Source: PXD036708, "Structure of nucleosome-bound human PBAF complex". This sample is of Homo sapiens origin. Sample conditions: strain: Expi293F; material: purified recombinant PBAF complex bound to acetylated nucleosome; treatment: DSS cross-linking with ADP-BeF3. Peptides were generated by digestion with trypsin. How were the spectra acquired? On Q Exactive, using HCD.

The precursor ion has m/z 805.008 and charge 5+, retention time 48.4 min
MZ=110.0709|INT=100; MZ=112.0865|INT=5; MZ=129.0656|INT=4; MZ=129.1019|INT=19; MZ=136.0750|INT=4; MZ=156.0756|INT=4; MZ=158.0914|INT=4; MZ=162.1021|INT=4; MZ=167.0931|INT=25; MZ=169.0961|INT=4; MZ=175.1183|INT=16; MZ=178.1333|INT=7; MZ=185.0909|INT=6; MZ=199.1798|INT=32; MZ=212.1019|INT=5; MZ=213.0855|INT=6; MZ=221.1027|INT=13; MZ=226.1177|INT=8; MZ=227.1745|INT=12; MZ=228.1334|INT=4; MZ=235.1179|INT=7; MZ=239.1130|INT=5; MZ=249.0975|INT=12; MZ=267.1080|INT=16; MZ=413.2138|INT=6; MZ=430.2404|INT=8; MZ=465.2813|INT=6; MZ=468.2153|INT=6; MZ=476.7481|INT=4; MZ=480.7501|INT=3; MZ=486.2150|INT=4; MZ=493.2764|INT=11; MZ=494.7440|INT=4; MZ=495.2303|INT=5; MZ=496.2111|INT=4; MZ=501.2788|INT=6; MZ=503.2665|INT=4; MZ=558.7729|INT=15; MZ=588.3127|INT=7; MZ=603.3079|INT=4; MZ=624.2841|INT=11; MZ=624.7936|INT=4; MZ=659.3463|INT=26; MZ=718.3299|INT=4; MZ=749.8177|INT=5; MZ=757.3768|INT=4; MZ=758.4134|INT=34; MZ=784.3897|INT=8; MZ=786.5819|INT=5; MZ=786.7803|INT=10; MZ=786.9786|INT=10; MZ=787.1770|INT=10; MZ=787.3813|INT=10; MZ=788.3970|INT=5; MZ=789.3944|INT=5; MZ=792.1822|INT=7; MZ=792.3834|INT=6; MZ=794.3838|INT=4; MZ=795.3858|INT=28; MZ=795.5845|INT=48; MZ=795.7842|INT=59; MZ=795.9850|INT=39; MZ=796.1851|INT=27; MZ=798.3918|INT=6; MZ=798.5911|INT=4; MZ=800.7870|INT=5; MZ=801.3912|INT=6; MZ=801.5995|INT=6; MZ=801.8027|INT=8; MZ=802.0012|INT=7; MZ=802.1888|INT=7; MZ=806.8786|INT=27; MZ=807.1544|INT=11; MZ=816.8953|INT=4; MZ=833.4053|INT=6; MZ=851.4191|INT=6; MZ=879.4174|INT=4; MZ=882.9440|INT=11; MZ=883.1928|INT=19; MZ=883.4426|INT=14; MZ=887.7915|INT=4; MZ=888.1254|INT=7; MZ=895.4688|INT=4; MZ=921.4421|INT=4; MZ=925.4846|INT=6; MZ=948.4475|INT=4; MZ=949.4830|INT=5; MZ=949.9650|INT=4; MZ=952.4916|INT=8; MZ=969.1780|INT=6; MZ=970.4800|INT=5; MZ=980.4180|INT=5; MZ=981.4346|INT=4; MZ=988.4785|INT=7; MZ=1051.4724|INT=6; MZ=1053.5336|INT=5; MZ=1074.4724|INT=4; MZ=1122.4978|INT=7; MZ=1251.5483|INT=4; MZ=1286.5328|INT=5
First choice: LIEHPSSSHQMLSEIRPQAIEQVQTQTH[+57.0215]VASAPASR, probability 40%
Observed mass: 4020.004 Da
Ion assignments: 110.0709: immonium H | 758.4134: y8 | 199.1798: a2 | 659.3463: y7 | 175.1183: y1 | 558.7729: b10 2+ | 227.1745: b2 | 624.2841: b11 2+ | 493.2764: b4 | 430.2404: y4 | 952.4916: y9 | 801.8027: parent-NH3 5+ 13C | 888.1254: y24 3+ 13C | 588.3127: y6 | 802.0012: parent-NH3 5+ 13C2 | 988.4785: b9 | 925.4846: y25 3+ | 465.2813: a4 | 801.5995: parent-NH3 5+ | 413.2138: y4-NH3 | 833.4053: b8-H2O | 969.1780: y26 3+ | 851.4191: b8 | 501.2788: y5 | 970.4800: b9-H2O | 112.0865: immonium R-NH3 | 1053.5336: y10 | 494.7440: b9 2+ | 887.7915: y24 3+ | 476.7481: y9 2+ | 496.2111: int PSSSH | 158.0914: y1-NH3